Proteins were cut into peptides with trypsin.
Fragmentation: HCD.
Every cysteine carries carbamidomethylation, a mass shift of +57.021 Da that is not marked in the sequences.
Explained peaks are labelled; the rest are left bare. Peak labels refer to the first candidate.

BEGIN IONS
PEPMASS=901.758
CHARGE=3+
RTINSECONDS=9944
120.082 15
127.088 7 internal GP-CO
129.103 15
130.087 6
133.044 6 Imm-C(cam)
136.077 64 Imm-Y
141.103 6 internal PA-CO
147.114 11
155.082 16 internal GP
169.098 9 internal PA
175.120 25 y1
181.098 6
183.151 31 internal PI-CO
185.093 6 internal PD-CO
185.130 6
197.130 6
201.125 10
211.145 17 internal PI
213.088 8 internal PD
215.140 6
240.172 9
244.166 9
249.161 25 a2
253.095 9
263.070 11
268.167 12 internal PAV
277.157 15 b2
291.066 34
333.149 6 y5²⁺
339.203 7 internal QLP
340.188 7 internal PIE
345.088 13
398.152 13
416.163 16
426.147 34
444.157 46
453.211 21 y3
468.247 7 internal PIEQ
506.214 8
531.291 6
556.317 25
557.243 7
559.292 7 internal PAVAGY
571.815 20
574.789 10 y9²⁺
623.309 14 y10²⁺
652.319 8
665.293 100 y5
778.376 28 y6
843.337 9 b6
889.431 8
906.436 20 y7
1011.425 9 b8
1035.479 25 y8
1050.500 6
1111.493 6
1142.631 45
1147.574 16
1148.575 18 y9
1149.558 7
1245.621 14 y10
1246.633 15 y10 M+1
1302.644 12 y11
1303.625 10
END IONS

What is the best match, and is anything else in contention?
* YIYDQCPAVAGYGPIEQLPDYN(deam)R	almost certain

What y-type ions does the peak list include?
y1, y3, y5, y6, y7, y8, y9, y10 and y11.

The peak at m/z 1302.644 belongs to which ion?
Peak at m/z 1302.644, assigned y11: the last 11 residues (GPIEQLPDYNR), charge 1+.